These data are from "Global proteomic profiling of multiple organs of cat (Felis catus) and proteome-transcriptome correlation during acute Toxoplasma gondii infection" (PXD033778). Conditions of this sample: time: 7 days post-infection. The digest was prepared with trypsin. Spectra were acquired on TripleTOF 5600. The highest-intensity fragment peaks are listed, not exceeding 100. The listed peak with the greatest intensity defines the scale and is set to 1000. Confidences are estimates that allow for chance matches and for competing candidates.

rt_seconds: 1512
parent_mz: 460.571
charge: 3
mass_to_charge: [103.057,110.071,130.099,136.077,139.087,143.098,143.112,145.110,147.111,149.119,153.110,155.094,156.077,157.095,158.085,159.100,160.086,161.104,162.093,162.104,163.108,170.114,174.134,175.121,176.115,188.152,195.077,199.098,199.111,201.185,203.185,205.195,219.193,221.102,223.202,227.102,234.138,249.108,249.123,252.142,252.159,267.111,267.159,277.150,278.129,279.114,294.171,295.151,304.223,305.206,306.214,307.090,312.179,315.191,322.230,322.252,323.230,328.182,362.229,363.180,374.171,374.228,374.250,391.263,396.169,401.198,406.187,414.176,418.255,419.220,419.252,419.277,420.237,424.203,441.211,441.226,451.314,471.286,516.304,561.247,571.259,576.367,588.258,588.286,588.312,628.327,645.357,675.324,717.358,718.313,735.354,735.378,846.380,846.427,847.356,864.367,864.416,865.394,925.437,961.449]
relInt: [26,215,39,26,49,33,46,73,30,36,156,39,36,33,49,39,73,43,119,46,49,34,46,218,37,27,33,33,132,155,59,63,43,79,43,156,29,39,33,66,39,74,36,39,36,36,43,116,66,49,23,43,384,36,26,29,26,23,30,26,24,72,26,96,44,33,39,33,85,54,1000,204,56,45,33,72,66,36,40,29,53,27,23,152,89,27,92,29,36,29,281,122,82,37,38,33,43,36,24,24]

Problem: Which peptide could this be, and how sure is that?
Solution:
1. (+304.21)-NPEFFEHR - 0.99

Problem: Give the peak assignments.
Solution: {"110.071": "Imm-H", "175.121": "y1", "227.102": "int. PE", "267.111": "int. EH", "295.151": "y2-17", "312.179": "y2", "374.171": "int. PEF", "391.263": "a1", "396.169": "int. FEH-18", "414.176": "int. FEH", "419.252": "b1", "441.226": "y3", "516.304": "b2", "561.247": "int. FFEH", "571.259": "y4-17", "588.286": "y4", "628.327": "b3-17", "645.357": "b3", "717.358": "y5-18", "735.354": "y5", "846.380": "y6-18", "864.416": "y6", "961.449": "y7"}

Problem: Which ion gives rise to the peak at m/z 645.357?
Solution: The identity of the m/z 645.357 peak is b3: the first 3 residues (NPE), charge 1+.

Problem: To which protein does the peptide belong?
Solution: Uncharacterized protein (PAPSS1, A0ABI7ZHP6), residues 376 to 383.